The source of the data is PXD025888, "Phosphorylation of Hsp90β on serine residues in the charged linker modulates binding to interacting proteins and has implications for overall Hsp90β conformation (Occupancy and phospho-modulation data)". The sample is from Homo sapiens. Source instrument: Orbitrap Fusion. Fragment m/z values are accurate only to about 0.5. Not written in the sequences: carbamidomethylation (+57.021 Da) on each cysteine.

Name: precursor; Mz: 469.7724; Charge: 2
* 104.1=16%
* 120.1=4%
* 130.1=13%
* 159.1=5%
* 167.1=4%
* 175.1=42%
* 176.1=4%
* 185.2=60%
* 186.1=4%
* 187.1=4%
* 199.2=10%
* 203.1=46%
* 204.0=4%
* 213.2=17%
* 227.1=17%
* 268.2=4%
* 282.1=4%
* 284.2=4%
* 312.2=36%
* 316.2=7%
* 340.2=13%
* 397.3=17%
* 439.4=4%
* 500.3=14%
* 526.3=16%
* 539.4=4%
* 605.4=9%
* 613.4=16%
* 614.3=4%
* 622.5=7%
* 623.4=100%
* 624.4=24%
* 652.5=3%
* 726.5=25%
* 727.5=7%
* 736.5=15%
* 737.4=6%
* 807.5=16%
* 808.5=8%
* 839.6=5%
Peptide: MALPELVR[+10.0083]
Probability: 0.99
Alternative assignments: none
Precursor error: +0.9 ppm
Bond coverage: 7 of 7
From protein: Ubiquitin carboxyl-terminal hydrolase 5 (USP5, P45974)
Order not shown by the fragments: none
Interpreted peaks:
| m/z | ion |
|---|---|
| 167.1 | y1-H2O+ |
| 175.1 | a2+ |
| 185.2 | y1+ |
| 203.1 | b2+ |
| 284.2 | y2+ |
| 312.2 | y5++ |
| 316.2 | b3+ |
| 397.3 | y3+ |
| 526.3 | y4+ |
| 605.4 | y5-H2O+ |
| 623.4 | y5+ |
| 624.4 | y5+ isotope |
| 726.5 | a7+ |
| 736.5 | y6+ |
| 807.5 | y7+ |
| 808.5 | y7+ isotope |